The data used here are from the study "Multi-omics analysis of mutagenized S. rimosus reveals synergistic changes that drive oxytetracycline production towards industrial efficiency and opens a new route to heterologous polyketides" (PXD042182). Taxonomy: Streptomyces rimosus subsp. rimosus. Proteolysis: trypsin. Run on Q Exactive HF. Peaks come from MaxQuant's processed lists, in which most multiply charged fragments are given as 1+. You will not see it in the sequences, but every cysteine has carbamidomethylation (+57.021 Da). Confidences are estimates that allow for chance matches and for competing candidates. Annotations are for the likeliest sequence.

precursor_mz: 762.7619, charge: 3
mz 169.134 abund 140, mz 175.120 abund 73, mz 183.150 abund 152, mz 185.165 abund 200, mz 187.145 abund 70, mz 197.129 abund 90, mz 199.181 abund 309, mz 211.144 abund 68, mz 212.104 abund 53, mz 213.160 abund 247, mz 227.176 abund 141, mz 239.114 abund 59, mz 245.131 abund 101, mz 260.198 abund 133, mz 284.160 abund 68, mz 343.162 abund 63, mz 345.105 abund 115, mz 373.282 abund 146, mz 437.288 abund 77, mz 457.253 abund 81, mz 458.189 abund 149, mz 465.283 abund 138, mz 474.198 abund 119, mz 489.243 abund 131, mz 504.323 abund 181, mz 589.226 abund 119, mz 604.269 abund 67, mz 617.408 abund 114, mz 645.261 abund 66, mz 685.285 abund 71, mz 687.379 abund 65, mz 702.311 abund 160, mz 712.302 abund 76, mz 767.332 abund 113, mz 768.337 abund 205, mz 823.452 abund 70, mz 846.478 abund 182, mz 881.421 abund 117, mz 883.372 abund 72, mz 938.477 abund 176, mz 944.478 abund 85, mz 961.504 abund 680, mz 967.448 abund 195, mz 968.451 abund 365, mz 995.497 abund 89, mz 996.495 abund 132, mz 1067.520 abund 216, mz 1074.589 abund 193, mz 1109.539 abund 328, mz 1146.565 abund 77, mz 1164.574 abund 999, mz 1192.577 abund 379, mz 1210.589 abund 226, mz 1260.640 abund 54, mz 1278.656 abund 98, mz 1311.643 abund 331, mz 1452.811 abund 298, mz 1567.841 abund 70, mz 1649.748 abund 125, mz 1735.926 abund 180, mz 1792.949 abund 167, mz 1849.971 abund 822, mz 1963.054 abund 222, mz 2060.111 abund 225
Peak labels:
- y1 +R, 175.120
- y14, 1452.811
- y15 +D, 1567.841
- y17 +PA, 1735.926
- y18 +G, 1792.949
- y19 +G, 1849.971
- y20 +L, 1963.054
- y21 +P, 2060.111
- y21+++, 687.379
- b2 +LL, 227.176
- a2, 199.181
- int(GGP), 212.104
Interpretation: LLPLGGPADGAWVAERPAAGVLR, probability 90%
Molecular formula: C104H168N30O28
Theoretical neutral mass: 2285.2644 Da
Precursor mass error: -0.2 ppm
Explained intensity: 23%
Cleavages seen: 8 of 22
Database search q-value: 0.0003
Protein: Nucleopolyhedrovirus P10 family protein (SRIMR7_31895, A0ABY3Z8Y4)
Measured neutral mass: 2285.264 Da
Stretches of unproven order: P7-A8, G10-L22